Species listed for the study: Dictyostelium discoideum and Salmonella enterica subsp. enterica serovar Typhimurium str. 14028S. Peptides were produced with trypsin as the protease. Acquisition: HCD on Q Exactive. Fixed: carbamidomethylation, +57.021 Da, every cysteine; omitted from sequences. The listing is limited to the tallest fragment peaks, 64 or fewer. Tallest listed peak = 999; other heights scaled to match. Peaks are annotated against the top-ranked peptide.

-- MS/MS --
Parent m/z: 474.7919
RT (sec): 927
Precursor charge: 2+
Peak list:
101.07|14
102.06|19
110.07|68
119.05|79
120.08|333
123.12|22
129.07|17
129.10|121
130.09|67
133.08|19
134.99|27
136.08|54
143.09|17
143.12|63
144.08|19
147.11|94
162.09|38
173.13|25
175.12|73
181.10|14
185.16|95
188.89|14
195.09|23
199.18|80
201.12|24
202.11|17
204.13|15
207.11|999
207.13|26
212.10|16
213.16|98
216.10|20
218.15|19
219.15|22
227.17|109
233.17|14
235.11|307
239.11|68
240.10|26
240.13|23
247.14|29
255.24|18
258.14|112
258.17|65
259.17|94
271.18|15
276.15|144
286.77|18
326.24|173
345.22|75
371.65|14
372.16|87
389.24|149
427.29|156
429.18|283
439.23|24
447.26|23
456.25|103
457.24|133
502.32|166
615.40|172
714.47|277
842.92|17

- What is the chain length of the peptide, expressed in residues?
  The peptide is 8 residues long.

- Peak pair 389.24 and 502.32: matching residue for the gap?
  Gap 113.08: leucine or isoleucine (L/I), residue mass 113.08.

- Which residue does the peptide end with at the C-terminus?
  Lysine (K)

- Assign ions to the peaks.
  147.11: y1
276.15: y2
389.24: y3
502.32: y4
615.40: y5
714.47: y6
235.11: b2
447.26: b4
129.10: y1-H2O
130.09: y1-NH3
258.14: y2-H2O
207.11: a2
185.16: int(VI-CO)
199.18: int(IL-CO)
213.16: int(VI)
219.15: int(FV-CO)
227.17: int(IL)
247.14: int(FV)
326.24: int(VIL)
102.06: Imm-E
120.08: Imm-F

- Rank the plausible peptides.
  SFVILIEK (prob. 0.99)

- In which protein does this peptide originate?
  WD40 repeat-containing protein (DDB_G0280221, Q54VP0, Dictyostelium discoideum), residues 1460 to 1467.

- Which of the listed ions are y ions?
  y1, y2, y3, y4, y5 and y6.

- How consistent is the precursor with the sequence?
  Taking 474.7919 as the calculated m/z, the error equals +0.1 ppm.

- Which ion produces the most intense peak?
  What appears at m/z 207.11 is a2, namely the first 2 residues (SF), charge 1+, minus CO.